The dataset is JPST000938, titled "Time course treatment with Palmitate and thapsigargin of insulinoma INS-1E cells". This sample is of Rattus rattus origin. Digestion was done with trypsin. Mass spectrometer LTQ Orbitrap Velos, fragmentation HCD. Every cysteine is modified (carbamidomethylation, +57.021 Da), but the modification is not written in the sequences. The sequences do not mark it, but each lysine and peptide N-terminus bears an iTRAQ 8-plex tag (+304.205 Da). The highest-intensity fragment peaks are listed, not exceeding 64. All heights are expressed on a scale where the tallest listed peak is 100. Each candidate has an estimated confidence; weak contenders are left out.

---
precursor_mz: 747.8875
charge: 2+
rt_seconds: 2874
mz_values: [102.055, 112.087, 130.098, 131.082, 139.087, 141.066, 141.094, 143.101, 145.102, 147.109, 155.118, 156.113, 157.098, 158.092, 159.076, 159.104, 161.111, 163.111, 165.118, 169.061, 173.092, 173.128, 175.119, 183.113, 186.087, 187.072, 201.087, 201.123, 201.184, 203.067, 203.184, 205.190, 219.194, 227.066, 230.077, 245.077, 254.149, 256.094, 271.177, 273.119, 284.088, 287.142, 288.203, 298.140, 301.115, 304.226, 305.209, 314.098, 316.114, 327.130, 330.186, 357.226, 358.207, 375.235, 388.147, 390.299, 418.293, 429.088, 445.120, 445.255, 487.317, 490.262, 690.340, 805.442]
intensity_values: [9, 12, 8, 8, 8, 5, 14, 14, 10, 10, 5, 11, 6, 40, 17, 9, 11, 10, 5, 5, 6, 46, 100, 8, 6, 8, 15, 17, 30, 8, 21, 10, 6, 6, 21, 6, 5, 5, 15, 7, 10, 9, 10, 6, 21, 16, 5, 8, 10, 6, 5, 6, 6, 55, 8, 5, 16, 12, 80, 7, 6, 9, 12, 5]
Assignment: LSANDAEDSLR - firm, 99%
Modified residues: only the fixed ones | Theoretical neutral mass: 1493.7629 Da | Backbone bonds with an ion: 6 of 10 | Precursor neutral mass: 1493.760 Da | Order not shown by the fragments: S2-D5, A6-E7
Annotation: Imm-E (102.055); Imm-R-NH3 (112.087); y1-NH3+ (158.092); y1+ (175.119); y2-NH3+ (271.177); int(SAN) (273.119); y2+ (288.203); int(AND) (301.115); cleaved tag (305.209); int(DAE) (316.114); y3-H2O+ (357.226); y3-NH3+ (358.207); y3+ (375.235); int(SAND) (388.147); a1+ (390.299); b1+ (418.293); b2-H2O+ (487.317); y4+ (490.262); y6+ (690.340); b5+ (805.442)